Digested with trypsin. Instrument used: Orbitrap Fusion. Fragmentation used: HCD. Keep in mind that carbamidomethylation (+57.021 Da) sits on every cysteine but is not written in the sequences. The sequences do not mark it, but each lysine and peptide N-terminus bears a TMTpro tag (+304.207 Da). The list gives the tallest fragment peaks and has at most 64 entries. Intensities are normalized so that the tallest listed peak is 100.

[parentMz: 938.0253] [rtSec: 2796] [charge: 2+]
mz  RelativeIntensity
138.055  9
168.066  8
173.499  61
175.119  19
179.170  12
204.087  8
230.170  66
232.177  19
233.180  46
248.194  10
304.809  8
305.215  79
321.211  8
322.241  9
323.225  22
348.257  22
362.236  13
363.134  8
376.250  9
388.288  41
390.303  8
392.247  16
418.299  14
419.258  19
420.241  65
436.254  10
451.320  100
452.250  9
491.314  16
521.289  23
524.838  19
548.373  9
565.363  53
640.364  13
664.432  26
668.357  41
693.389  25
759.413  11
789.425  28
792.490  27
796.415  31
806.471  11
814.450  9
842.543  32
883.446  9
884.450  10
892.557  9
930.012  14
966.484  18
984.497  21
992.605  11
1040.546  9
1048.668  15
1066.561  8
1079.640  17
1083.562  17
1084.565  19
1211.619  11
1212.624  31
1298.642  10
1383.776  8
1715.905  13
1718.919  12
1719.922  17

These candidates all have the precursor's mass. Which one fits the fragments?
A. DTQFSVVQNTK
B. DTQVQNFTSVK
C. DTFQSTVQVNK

DTFQSTVQVNK, candidate C. Matches (b and y ions) = 7 for A, 3 for B and 14 for C.

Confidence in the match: 99%
Ion assignments: intact tag 305.22, a1 392.25, b1 420.24, y1 451.32, b2 521.29, y2 565.36, a3 640.36, y3 664.43, b3 668.36, y4 792.49, b4 796.42, b5 883.45, b5 isotope 884.45, b6-H2O 966.48, b6 984.50, y6 992.61, y7 1079.64, b7 1083.56, b7 isotope 1084.57, b8 1211.62